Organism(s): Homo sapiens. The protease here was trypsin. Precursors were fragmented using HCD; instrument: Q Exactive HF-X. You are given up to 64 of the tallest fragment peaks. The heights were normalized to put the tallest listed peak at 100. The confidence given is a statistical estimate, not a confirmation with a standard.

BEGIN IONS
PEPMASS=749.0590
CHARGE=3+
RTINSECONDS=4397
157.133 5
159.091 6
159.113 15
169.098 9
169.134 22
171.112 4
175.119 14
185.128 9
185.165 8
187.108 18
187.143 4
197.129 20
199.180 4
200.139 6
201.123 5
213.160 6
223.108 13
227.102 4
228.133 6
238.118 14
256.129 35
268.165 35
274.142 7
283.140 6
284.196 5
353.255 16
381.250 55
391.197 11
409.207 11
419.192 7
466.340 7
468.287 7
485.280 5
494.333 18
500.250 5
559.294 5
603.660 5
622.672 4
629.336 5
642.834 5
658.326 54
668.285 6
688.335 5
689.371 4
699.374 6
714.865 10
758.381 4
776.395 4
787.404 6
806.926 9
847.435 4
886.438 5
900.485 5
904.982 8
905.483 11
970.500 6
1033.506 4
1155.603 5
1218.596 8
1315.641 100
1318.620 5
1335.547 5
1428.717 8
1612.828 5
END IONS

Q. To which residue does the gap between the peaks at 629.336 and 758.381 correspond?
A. A residue mass of 129.043, that of glutamate (E), matches the observed gap of 129.045.

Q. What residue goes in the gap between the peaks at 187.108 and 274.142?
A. Observed difference: 87.034. Matching residue: serine (S). Residue mass: 87.032.

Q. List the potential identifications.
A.
1. VSSYPVALIPGQFQEYYKR - 0.99

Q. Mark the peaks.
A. 175.119 y1, 629.336 y4, 758.381 y5, 886.438 y6, 1033.506 y7, 1218.596 y9, 1315.641 y10, 658.326 y10(2+), 1428.717 y11, 714.865 y11(2+), 1612.828 y13, 806.926 y13(2+), 904.982 y15(2+), 187.108 b2, 274.142 b3, 169.098 b2-18, 256.129 b3-18, 419.192 b4-18, 159.113 a2, 157.133 int. AL-28, 169.134 int. PV-28, 171.112 int. VA, 185.128 int. AL, 197.129 int. PV, 268.165 int. PVA, 283.140 int. PGQ, 284.196 int. VAL, 381.250 int. PVAL, 494.333 int. PVALI, 905.483 y15(2+) isotope

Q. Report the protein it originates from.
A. PHD finger protein 10 (PHF10, Q8WUB8), residues 250 to 268.